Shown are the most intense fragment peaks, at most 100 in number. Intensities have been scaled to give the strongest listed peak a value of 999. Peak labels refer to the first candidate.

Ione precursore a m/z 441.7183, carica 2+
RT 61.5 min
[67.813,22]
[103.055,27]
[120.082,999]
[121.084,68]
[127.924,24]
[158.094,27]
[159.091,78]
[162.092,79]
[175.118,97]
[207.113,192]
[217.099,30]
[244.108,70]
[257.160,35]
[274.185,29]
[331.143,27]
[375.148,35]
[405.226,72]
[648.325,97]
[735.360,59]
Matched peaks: 175.118: y1 +R | 274.185: y2 +V | 405.226: y3 +M | 648.325: y5 +GW | 735.360: y6 +S | 158.094: y1-NH3 | 257.160: y2-NH3 | 217.099: b2-H2O | 207.113: a2 | 244.108: internal-GW | 375.148: internal-GWM | 120.082: immonium F | 159.091: immonium W | 121.084: immonium F iso1
Sequences that fit: {"FSGWMVR": "confident, 99%"}
Modified residues: none | Calculated monoisotopic mass: 881.4218 Da | Precursor error: +0.3 ppm | Intensity explained: 91% | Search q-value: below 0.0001 | Protein match: tRNA uridine(34) hydroxylase (trhO, Q04MY5) | Residues: 193-199 | Stretches of unproven order: G3-W4

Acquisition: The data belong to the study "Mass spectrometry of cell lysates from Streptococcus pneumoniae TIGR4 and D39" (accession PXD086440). The study's record names Streptococcus pneumoniae TIGR4 and Streptococcus pneumoniae D39. Recorded for this sample: strain: D39; genotype: wild type; material: cell lysate; extract: size-exclusion fractions 4-5, >10 kDa, SDS-PAGE band. Proteolytic enzyme: trypsin. Data acquired on Q Exactive HF.